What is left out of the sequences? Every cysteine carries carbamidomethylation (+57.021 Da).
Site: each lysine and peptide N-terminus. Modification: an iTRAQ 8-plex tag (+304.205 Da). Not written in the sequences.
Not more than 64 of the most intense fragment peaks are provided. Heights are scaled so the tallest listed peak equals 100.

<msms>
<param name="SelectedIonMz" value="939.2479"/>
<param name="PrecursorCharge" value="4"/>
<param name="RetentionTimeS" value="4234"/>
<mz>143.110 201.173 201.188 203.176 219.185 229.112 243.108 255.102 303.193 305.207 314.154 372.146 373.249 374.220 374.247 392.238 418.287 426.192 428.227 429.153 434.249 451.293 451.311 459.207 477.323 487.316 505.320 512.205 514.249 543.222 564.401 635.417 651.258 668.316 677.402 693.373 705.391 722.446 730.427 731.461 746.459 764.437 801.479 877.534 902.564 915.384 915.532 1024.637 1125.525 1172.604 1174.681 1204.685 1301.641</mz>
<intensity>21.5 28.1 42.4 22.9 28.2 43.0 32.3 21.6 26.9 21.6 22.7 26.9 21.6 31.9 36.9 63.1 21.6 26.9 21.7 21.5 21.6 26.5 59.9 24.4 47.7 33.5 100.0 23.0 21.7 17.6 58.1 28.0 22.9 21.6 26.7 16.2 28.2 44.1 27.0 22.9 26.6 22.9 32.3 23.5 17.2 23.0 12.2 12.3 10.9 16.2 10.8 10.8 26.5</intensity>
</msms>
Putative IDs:
1) SLPQANQEEGQDACAASLANIESMLVSAIK (0.90)
Formula: C144[13C]14H265N43[15N]2O55S2
Precursor mass error: +12.0 ppm
Source protein: Myosin phosphatase Rho interacting protein (Mprip, A0A0G2JUR5)
Residues: 1487-1516
Species: Rattus norvegicus
Precursor neutral mass: 3752.962 Da
Stretches of unproven order: P3-Q4, N6-E8, G10-A28
Assigned peaks:
ion	m/z
intact tag	305.21
internal-NQE	372.15
b1	392.24
y1	451.31
a2	477.32
b2-H2O	487.32
b2	505.32
y2	564.40
b4	730.43
b5	801.48
b8	1172.60
b9	1301.64

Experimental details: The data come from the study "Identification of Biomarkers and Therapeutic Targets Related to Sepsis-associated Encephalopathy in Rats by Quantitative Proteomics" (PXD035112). Species: Rattus norvegicus. Experimental condition: strain: Sprague-Dawley; material: whole brain tissue; time: 24 h after surgery; mixed groups: cecal ligation and puncture sepsis and sham surgery. Protease for the digest: trypsin. Note that the instrument was TripleTOF 5600.